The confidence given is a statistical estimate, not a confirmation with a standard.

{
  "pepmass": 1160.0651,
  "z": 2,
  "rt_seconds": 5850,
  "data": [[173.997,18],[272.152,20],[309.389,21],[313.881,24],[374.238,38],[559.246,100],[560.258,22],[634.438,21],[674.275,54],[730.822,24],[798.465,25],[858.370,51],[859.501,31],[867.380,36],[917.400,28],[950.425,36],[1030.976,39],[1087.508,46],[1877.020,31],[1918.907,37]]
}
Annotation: y3 (374.238), b5 (559.246), b6 (674.275), b12++ (730.822), b15-H2O++ (858.370), y8 (859.501), b15++ (867.380), b8 (950.425)
Leading candidate: TREGN[Deamidated]DLYHEMIESGVINLK (0.90)
Chemical formula: C99H159N27O35S | Calculated monoisotopic mass: 2318.1213 Da | Explained intensity: 53% | Cleavages seen: 6 of 19 | Species: Homo sapiens | Observed mass: 2318.116 Da | Order not fixed by the main ion series: T1-N5, L7-Y8, H9-I12, E13-G15, V16-I17, N18-K20

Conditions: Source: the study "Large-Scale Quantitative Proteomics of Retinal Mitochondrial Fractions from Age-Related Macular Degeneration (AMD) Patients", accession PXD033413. organism=Homo sapiens. The sample: material: retinal pigment epithelium, organelle-enriched fraction; clinical group: early AMD (Minnesota Grading System stage 2). Proteins were digested with trypsin. Mass spectrometer: Orbitrap Fusion Lumos.